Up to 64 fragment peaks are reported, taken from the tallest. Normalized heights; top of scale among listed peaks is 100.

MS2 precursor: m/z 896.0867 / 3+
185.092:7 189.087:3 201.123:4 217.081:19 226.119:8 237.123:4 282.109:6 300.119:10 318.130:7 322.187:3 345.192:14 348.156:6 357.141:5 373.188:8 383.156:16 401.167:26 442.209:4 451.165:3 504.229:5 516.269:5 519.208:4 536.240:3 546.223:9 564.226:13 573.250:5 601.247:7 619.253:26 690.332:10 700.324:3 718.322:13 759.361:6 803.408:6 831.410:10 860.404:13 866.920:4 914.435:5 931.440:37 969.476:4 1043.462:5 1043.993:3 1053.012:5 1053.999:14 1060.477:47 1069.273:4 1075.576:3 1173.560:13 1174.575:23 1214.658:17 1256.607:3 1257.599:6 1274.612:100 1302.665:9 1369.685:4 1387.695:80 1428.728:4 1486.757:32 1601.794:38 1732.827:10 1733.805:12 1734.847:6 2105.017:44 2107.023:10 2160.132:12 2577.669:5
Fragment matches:
322.187 → y2
516.269 → y3
759.361 → y5
860.404 → y6
931.440 → y7
1060.477 → y8
1173.560 → y9
1274.612 → y10
1387.695 → y11
1486.757 → y12
1601.794 → y13
1732.827 → y14
866.920 → y14^2
2105.017 → y18
1053.012 → y18^2
217.081 → b2
318.130 → b3
1043.462 → y8-NH3
1256.607 → y10-H2O
1257.599 → y10-NH3
1369.685 → y11-H2O
1043.993 → y18-H2O^2
300.119 → b3-H2O
401.167 → b4-H2O
564.226 → b5-H2O
189.087 → a2
226.119 → internal PAG
373.188 → internal PAGF
451.165 → internal GFMD
504.229 → internal PAGFM
619.253 → internal PAGFMD
Top hit: TDTTYPAGFMDVITLEATNEH[Carbamidomethyl]FR
Reliability: good, 90%
Error: +0.1 ppm; Cleavages seen: 15 of 22; Precursor neutral mass: 2685.238 Da

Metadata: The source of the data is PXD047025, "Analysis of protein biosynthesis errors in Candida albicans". The sample under study is from Candida albicans. Experimental condition: strain: T0; genotype: wild type; material: cells; medium: YPD; time: exponential phase (OD 1.0-1.5). Proteins were cut into peptides with trypsin. Spectrometer: Q Exactive.